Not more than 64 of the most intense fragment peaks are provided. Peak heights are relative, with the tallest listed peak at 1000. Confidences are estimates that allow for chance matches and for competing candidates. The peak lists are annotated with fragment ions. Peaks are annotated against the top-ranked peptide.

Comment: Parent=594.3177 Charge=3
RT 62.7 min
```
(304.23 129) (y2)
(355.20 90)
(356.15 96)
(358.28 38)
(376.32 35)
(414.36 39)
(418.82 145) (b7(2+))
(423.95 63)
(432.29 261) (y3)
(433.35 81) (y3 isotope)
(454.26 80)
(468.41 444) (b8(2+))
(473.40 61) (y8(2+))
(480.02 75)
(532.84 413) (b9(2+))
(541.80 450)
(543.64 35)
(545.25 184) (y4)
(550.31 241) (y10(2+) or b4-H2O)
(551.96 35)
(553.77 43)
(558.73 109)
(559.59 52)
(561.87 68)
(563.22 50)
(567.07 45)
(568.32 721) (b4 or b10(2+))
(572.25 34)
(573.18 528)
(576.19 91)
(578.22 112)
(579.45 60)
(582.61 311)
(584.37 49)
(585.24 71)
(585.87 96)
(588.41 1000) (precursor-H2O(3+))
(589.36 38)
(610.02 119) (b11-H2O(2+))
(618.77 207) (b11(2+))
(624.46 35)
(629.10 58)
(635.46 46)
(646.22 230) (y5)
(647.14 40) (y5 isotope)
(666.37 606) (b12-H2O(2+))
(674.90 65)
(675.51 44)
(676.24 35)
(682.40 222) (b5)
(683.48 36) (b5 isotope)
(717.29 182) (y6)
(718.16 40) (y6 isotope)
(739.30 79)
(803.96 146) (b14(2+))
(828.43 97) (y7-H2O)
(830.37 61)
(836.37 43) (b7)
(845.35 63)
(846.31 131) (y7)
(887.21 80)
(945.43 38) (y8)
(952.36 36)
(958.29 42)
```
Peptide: [+229.1629]-PSGPNPGVEATLQER
Confidence: 99%
Other possibilities: none in contention
Mods: a TMT 6/10/11-plex tag on the N-terminus
Formula: C73[13C]4H126N21[15N]O26
Theoretical neutral mass: 1779.9318 Da
Precursor mass error: -0.3 ppm
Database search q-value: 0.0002
Source protein: Coiled-coil and C2 domain-containing protein 1A (Cc2d1a, Q8K1A6)
Residues: 128-142

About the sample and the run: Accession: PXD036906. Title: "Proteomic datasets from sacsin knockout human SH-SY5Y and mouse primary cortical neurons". Sample source (organism): Mus musculus. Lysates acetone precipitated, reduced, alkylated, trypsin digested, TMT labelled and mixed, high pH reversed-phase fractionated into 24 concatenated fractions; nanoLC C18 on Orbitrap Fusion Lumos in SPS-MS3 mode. Proteins were digested with trypsin. Fragmented using CID. The fragment scans are low resolution (about ±0.5 m/z).